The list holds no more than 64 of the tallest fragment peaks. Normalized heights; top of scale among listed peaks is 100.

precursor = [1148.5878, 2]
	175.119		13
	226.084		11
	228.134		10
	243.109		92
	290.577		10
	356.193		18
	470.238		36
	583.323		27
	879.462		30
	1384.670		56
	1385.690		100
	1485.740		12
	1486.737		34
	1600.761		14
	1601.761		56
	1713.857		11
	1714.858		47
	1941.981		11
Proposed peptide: NQINIIDTPGHVDFTVEVER, probability 0.90
Modified residues: none
Molecular formula: C100H158N28O34
Calculated mass: 2295.1495 Da
Mass error: +5.0 ppm
Bonds covered: 9 of 19
Order taken from the database: N1-Q2, P9-D13, F14-E19
Peaks accounted for:
	175.119		13 "y1"
	226.084		11 "b2-NH3"
	228.134		10 "internal-IN"
	243.109		92 "b2"
	290.577		10 "unknown"
	356.193		18 "b3"
	470.238		36 "b4"
	583.323		27 "b5"
	879.462		30 "y7"
	1384.670		56 "y12"
	1385.690		100 "unknown"
	1485.740		12 "y13"
	1486.737		34 "unknown"
	1600.761		14 "y14"
	1601.761		56 "unknown"
	1713.857		11 "y15"
	1714.858		47 "unknown"
	1941.981		11 "unknown"

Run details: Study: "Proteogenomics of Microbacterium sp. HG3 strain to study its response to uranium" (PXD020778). Derived from Microbacterium sp. Sample details: strain: HG3. Proteolysis was carried out with trypsin. Instrument = Q Exactive HF.